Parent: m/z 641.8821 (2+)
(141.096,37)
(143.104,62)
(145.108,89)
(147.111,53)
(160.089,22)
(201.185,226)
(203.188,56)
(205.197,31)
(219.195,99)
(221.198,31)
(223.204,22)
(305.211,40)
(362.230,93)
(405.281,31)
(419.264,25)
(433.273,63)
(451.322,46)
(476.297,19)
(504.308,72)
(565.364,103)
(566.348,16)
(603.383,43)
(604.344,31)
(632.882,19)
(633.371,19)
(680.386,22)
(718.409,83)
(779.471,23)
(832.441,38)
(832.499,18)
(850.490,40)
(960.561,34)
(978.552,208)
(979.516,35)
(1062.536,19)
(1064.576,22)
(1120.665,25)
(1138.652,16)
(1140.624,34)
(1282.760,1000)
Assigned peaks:
451.322,y1
565.364,y3
680.386,y4
779.471,y5
850.490,y6
362.230,b1
433.273,b2
504.308,b3
603.383,b4
718.409,b5
832.441,b7
832.499,y6-H2O
405.281,a2
632.882,parent-H2O²⁺
633.371,parent-NH3²⁺
1282.760,parent
Top hit: [iTRAQ8plex]-GAAVDGGK[iTRAQ8plex] 99%
Mods: an iTRAQ 8-plex tag on the N-terminus and an iTRAQ 8-plex tag on K8
Formula: C41[13C]14H95N15[15N]2O17
Calculated mass: 1281.7502 Da
Precursor mass error: -0.4 ppm
Intensity explained: 58%
Source protein: B-cell receptor-associated protein 31 (BCAP31, P51572)
Protein positions: 160-167
Precursor neutral mass: 1281.750 Da

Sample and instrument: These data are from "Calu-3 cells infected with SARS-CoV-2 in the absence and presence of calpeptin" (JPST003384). Taxon: Homo sapiens. Experimental condition: strain: Calu-3; material: cells. The protease here was trypsin. Which instrument? TripleTOF 5600.